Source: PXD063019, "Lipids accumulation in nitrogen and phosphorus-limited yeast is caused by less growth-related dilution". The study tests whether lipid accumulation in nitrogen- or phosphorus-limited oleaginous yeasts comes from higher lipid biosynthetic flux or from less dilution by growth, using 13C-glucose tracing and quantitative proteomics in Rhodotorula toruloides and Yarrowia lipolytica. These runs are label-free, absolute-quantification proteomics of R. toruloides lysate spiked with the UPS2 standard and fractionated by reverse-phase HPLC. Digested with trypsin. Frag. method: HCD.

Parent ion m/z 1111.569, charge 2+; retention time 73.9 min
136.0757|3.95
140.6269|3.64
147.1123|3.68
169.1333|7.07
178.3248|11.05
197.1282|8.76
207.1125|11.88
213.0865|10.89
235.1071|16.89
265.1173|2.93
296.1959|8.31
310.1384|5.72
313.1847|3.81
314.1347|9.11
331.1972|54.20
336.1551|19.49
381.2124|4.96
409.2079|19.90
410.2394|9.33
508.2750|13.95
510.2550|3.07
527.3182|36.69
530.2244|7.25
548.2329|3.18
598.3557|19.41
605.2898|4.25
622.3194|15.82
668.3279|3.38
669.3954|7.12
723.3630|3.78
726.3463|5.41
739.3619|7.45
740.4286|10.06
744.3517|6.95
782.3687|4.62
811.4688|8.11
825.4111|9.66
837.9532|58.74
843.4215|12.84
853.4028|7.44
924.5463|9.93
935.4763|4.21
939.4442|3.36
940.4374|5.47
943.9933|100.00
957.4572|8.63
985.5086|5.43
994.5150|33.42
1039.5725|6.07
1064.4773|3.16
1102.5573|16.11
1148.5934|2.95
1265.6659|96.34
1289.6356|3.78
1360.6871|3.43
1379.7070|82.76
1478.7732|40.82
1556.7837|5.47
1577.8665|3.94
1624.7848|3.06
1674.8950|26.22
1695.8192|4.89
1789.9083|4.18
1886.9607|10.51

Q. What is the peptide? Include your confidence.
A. AYTPDPVVNPEDLAAAAPVPSK
ID confidence: 0.99
Other possibilities: none

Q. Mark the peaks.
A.
m/z 943.9933: y19++
m/z 1265.6659: y13
m/z 1379.7070: y14
m/z 837.9532: y17++
m/z 331.1972: y3
m/z 1478.7732: y15
m/z 527.3182: y5
m/z 994.5150: y20++
m/z 1674.8950: y17
m/z 409.2079: int(PDPV)
m/z 336.1551: b3
m/z 598.3557: y6
m/z 235.1071: b2
m/z 1102.5573: p-H2O++
m/z 622.3194: int(PDPVVN)
m/z 508.2750: int(PDPVV)
m/z 843.4215: b8
m/z 207.1125: a2
m/z 213.0865: int(PD)
m/z 1886.9607: y19
m/z 740.4286: y8
m/z 924.5463: y10
m/z 825.4111: b8-H2O
m/z 410.2394: int(PVVN)
m/z 314.1347: int(TPD)
m/z 197.1282: int(PV)
m/z 957.4572: b9
m/z 296.1959: int(PVV)
m/z 811.4688: y9
m/z 530.2244: b5-H2O
m/z 669.3954: y7
m/z 169.1333: int(PV-CO)
m/z 744.3517: b7
m/z 1039.5725: y11
m/z 310.1384: int(PDP)
m/z 940.4374: b9-NH3
m/z 985.5086: y20-H2O++
m/z 726.3463: b7-H2O
m/z 381.2124: int(PVPS)
m/z 1695.8192: b17
m/z 935.4763: y19-NH3++
m/z 1789.9083: y18
m/z 136.0757: imm. Y
m/z 1577.8665: y16
m/z 313.1847: y3-H2O
m/z 147.1123: y1
m/z 939.4442: b9-H2O
m/z 548.2329: b5
m/z 1624.7848: b16
m/z 265.1173: int(YT)

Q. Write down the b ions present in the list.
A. b2, b3, b5, b7, b8, b9, b16 and b17.

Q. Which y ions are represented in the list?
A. y1, y3, y5, y6, y7, y8, y9, y10, y11, y13, y14, y15, y16, y17, y18, y19 and y20.

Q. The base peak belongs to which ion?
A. The signal at m/z 943.9933 is annotated y19++: the last 19 residues (PDPVVNPEDLAAAAPVPSK), charge 2+.